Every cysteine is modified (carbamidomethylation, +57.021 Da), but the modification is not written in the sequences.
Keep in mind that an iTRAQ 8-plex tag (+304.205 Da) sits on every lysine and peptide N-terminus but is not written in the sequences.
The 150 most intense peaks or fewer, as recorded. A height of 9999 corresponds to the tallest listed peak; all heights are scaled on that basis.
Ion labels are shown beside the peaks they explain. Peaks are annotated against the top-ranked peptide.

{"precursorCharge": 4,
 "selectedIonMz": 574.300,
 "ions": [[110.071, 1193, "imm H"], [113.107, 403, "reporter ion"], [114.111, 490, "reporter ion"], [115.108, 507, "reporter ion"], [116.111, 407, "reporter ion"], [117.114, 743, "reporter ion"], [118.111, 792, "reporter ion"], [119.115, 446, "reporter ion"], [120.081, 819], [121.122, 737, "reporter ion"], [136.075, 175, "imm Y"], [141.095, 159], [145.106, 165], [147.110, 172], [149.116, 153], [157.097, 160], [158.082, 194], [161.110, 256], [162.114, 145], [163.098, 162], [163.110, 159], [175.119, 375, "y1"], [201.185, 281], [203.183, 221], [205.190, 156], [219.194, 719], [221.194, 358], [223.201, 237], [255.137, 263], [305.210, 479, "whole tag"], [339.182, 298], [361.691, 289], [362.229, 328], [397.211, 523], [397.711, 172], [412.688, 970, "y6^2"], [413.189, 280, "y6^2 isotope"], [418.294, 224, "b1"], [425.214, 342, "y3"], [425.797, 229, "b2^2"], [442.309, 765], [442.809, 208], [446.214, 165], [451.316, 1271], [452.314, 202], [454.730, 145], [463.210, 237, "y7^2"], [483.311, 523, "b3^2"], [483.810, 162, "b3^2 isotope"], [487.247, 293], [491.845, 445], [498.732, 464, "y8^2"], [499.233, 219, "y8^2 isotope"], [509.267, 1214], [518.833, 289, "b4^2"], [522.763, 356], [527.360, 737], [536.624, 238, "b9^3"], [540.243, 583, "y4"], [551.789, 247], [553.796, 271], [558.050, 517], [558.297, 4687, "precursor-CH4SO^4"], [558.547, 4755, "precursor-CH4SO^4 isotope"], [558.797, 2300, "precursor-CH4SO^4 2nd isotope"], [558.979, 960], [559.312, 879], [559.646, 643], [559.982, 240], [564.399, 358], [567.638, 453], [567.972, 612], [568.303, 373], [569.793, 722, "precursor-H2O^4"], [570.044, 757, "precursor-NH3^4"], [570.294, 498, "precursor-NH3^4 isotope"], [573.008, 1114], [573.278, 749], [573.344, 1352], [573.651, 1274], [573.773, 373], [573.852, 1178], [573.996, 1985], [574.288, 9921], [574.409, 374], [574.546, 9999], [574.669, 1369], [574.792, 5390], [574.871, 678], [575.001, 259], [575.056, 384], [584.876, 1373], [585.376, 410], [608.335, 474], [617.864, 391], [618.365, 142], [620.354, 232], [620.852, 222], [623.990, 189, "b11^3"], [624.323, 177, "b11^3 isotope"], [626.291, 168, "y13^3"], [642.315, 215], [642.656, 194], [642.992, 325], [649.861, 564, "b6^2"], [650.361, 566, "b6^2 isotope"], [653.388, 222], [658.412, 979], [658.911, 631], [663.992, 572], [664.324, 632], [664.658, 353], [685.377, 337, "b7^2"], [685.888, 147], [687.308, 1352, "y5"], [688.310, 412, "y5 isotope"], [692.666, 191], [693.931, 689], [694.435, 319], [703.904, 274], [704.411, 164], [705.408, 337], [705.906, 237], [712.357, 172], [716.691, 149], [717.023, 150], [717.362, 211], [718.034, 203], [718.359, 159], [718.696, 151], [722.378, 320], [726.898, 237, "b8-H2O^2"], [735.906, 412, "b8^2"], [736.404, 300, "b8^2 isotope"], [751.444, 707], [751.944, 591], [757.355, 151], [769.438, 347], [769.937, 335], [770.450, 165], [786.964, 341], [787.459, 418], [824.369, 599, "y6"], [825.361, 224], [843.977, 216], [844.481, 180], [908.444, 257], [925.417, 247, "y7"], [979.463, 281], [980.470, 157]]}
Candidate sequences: {"IKDAM(+15.99)DATHFDSYR": 0.99}
Modifications: oxidation on M5; Elemental formula: C86[13C]14H156N26[15N]2O31S; Matched intensity: 31%; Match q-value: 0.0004; Measured neutral mass: 2293.171 Da

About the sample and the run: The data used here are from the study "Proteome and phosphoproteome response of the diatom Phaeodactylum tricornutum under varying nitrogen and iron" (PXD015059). Species of origin: Phaeodactylum tricornutum. The sample: material: cells. The digest was prepared with trypsin. The instrument in this experiment was LTQ Orbitrap Velos.